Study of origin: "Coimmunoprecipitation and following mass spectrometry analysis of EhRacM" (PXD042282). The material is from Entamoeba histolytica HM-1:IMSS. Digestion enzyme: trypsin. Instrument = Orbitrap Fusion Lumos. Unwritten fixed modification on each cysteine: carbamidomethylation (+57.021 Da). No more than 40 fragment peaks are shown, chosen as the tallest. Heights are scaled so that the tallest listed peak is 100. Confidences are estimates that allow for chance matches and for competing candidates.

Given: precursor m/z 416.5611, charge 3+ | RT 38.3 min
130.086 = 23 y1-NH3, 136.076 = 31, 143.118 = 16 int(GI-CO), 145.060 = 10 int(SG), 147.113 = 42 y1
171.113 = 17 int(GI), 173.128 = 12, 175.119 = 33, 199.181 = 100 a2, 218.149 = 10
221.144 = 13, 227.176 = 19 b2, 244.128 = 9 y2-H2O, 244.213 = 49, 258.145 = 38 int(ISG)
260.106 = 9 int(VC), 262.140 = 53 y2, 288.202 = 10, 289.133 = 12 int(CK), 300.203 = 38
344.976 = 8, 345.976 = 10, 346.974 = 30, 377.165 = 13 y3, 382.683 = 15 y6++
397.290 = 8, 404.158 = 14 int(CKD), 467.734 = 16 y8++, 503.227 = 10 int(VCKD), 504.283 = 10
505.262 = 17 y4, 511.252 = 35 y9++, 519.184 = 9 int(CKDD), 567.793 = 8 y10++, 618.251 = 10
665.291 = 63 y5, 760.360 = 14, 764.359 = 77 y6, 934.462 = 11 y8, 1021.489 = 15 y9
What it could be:
* LISGIVCKDDK: near certain, 99%
Elemental formula: C53H94N14O18S
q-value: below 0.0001
Taxon: Entamoeba histolytica
Neutral mass: 1246.661 Da